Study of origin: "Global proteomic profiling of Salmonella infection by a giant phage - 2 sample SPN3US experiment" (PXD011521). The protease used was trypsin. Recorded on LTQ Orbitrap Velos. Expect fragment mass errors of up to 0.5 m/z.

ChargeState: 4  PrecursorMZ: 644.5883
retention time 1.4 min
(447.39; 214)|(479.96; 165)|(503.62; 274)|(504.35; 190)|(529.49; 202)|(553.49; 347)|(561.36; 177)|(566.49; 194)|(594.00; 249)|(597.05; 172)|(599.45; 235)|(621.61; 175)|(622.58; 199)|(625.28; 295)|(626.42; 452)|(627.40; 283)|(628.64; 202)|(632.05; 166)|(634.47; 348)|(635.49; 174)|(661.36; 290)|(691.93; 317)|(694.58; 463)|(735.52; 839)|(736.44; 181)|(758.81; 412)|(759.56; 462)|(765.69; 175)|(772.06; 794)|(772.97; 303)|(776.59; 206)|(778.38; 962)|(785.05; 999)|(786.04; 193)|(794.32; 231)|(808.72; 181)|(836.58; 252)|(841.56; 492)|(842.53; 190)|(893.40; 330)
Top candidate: LEPVQVAGVLVSNATLHNADEIER with an M+1 precursor
Confidence in the match: 55%
Also possible: LEPVQVAGVLVSN(deam)ATLHNADEIER (prob. 10%); LEPVQ(deam)VAGVLVSNATLHNADEIER (prob. 10%); LEPVQVAGVLVSNATLHN(deam)ADEIER (prob. 5%); something else (prob. 20%)
Peaks accounted for for the leading candidate:
  661.36 y5
  599.45 y10(2+)
  691.93 y12(2+)
  735.52 y13(2+)
  785.05 y14(2+)
  841.56 y15(2+)
  561.36 y15(3+)
  778.38 y22(3+)
  794.32 b8
  893.40 b9
  597.05 b12(2+)